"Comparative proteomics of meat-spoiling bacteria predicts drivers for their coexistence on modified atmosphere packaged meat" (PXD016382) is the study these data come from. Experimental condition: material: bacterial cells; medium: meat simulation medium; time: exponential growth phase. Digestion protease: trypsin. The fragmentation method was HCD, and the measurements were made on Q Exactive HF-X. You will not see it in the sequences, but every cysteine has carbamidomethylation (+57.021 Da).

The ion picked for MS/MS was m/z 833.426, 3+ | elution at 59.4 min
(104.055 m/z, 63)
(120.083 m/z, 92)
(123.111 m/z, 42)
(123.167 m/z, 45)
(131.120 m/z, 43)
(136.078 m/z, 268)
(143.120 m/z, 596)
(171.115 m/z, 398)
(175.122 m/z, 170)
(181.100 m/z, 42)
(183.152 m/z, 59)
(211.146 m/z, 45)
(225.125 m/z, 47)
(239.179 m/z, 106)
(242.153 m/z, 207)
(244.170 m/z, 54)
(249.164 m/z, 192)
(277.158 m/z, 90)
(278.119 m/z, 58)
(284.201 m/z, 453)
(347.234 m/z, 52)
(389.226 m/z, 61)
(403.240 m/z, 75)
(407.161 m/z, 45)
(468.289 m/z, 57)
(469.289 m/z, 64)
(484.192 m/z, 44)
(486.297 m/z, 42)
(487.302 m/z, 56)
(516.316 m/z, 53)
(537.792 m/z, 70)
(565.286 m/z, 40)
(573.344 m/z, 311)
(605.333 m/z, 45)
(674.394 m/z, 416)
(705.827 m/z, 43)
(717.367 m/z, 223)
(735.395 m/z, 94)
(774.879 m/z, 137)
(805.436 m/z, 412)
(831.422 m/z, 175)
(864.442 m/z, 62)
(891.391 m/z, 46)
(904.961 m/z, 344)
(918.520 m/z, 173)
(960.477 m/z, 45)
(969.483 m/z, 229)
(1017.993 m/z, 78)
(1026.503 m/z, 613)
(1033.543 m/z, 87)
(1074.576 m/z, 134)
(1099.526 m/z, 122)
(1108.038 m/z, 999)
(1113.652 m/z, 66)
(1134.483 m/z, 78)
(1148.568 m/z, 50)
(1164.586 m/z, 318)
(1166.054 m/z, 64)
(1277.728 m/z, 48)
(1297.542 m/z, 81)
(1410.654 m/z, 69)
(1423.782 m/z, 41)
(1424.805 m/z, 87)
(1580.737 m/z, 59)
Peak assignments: [(175.122, "y1"), (403.240, "y3"), (516.316, "y4"), (573.344, "y5"), (674.394, "y6"), (805.436, "y7"), (918.520, "y8"), (1033.543, "y9"), (1148.568, "y10"), (717.367, "y12 2+"), (774.879, "y13 2+"), (831.422, "y14 2+"), (904.961, "y15 2+"), (969.483, "y16 2+"), (1026.503, "y17 2+"), (1108.038, "y18 2+"), (1164.586, "y19 2+"), (171.115, "b2"), (284.201, "b3"), (1580.737, "b13"), (960.477, "y16-H2O 2+"), (1017.993, "y17-NH3 2+"), (1099.526, "y18-NH3 2+"), (143.120, "a2"), (249.164, "int. IY-CO"), (277.158, "int. IY"), (278.119, "int. YN"), (407.161, "int. YNE"), (104.055, "Imm-M"), (120.083, "Imm-F"), (136.078, "Imm-Y")]
Peptide call: GIIYNEFIDREDDIMTGIVER (confidence 99%)
Mods: none
Share of listed intensity explained: 77%
Backbone bonds with an ion: 17 of 20